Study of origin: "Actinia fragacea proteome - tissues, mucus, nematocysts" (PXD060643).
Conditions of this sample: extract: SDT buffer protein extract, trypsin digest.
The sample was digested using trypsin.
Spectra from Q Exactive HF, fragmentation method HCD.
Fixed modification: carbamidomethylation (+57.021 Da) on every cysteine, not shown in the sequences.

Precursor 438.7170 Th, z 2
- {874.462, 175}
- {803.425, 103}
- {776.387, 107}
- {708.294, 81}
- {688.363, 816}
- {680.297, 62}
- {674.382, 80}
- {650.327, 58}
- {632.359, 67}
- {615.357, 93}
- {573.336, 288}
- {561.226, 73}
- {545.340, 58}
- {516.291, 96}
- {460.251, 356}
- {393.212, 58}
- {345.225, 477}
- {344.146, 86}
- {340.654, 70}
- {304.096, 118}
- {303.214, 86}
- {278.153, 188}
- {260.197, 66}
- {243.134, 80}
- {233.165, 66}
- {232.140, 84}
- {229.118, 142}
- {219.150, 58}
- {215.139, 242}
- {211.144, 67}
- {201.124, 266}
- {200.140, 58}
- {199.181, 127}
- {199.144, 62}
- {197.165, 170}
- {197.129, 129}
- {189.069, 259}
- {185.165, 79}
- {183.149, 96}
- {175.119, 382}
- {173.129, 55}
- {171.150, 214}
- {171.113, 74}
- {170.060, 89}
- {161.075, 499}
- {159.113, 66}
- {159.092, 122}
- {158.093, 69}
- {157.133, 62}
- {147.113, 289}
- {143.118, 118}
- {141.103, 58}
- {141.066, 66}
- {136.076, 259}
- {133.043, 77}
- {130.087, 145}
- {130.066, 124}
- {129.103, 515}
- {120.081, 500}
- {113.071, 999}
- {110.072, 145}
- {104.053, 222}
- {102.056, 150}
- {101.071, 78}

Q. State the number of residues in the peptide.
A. It contains 8 residues.

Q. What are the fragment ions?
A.
y1 175.119
y2 232.140
y3 345.225
y4 460.251
y5 573.336
y6 688.363
b2 189.069
b3 304.096
y1-17 158.093
a2 161.075
internal-DLD 344.146
imm. M 104.053

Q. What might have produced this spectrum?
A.
* GMDLDIGR	0.99